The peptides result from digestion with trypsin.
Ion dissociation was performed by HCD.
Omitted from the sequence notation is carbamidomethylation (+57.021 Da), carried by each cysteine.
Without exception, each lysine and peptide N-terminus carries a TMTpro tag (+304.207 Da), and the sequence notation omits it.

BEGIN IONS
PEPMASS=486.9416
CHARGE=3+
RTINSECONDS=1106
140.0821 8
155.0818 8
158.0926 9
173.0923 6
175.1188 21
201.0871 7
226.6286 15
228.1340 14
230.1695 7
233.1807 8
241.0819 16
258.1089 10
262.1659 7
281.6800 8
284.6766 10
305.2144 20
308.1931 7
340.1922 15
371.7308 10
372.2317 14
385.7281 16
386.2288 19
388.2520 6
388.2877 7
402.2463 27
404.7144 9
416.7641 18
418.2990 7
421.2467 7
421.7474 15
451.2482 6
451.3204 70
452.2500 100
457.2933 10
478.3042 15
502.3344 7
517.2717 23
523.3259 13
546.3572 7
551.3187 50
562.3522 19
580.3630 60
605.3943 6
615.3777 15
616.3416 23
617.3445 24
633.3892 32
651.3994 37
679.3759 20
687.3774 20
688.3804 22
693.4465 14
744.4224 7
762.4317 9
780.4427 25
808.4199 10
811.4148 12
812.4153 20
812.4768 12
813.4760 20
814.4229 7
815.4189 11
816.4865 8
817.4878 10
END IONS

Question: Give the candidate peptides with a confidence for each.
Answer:
1. M(+15.99)VQEAEK, probability 99%

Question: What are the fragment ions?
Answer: 451.3204 is y1; 580.3630 is y2; 651.3994 is y3; 780.4427 is y4; 452.2500 is b1; 551.3187 is b2; 679.3759 is b3; 808.4199 is b4; 562.3522 is y2-18; 281.6800 is y2-18^2; 633.3892 is y3-18; 762.4317 is y4-18; 615.3777 is b3-64; 744.4224 is b4-64; 523.3259 is a2; 173.0923 is EA-28 internal; 201.0871 is EA internal; 228.1340 is VQ internal; 258.1089 is QE internal; 305.2144 is cleaved tag

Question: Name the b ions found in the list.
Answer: b1, b2, b3 and b4.